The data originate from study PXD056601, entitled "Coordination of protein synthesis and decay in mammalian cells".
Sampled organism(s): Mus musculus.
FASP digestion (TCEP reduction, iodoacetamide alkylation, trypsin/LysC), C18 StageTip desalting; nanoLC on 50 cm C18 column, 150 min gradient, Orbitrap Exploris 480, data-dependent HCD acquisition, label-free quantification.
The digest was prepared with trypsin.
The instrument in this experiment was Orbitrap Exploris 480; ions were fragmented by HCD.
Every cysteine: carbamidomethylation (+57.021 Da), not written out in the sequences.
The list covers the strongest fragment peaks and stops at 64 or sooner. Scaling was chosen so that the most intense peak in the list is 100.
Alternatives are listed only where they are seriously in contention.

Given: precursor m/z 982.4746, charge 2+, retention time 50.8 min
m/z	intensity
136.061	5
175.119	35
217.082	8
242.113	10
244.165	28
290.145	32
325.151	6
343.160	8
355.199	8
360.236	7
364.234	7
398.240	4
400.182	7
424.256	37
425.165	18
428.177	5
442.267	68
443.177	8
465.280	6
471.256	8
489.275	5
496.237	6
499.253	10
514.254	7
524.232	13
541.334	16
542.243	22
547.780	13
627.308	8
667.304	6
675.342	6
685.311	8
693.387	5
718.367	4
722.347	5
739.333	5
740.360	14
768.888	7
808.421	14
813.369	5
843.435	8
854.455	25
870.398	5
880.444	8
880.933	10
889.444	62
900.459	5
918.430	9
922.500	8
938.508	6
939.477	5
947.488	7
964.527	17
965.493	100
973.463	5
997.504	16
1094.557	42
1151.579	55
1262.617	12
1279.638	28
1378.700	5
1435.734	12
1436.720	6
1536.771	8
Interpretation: GEP[Oxidation]GATGVQGPPGPAGEEGKR
Match confidence: 0.70
Marked peaks: 175.119 y1; 242.113 internal P[Oxidation]GA; 343.160 internal P[Oxidation]GAT; 360.236 y3; 400.182 a5; 428.177 b5; 489.275 y4; 499.253 y10++; 547.780 y11++; 667.304 b8-H2O; 675.342 y6; 685.311 b8; 718.367 y15++; 768.888 y16++; 813.369 b9; 843.435 y8; 870.398 b10; 880.444 y19-H2O++; 880.933 y19-NH3++; 889.444 y19++; 900.459 y9; 973.463 p-H2O++; 997.504 y10; 1094.557 y11; 1151.579 y12; 1262.617 y13-NH3; 1279.638 y13; 1378.700 y14; 1435.734 y15; 1536.771 y16